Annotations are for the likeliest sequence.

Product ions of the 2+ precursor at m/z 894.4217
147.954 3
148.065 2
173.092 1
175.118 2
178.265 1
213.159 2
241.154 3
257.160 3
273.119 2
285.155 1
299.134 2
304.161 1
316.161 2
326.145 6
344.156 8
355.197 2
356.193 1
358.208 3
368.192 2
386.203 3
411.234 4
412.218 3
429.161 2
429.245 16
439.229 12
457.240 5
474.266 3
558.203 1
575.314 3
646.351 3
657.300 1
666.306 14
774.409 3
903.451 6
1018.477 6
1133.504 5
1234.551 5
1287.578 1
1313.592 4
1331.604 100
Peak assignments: 1331.604 = y12 | 429.245 = a6 | 666.306 = y12++ | 439.229 = b6-H2O | 344.156 = b5 | 1018.477 = y9 | 903.451 = y8 | 326.145 = b5-H2O | 1234.551 = y11 | 1133.504 = y10 | 457.240 = b6 | 1313.592 = y12-H2O | 774.409 = y7 | 646.351 = y6 | 575.314 = y5 | 474.266 = y4 | 316.161 = a5 | 175.118 = y1 | 429.161 = int(PTDD) | 273.119 = int(TGGG) | 285.155 = int(GGGI) | 657.300 = y12-H2O++ | 173.092 = b2 | 304.161 = y2 | 558.203 = int(PTDDE)
Suggested sequence: ATGGGIPTDDEQATGLER
Confidence: 99%
Close rivals: none
Modifications: none | Molecular formula: C72H118N22O31 | Monoisotopic mass: 1786.8333 Da | Intensity explained: 86% | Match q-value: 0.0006 | Source protein: Cytochrome c oxidase subunit 5B, mitochondrial (A0A096NGT5)

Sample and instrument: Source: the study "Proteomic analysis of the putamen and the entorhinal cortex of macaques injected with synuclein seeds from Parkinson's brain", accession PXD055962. Conditions of this sample: organism: Papio (baboon). Digestion was done with trypsin. Mass spectrometer Orbitrap Fusion Lumos, fragmentation HCD.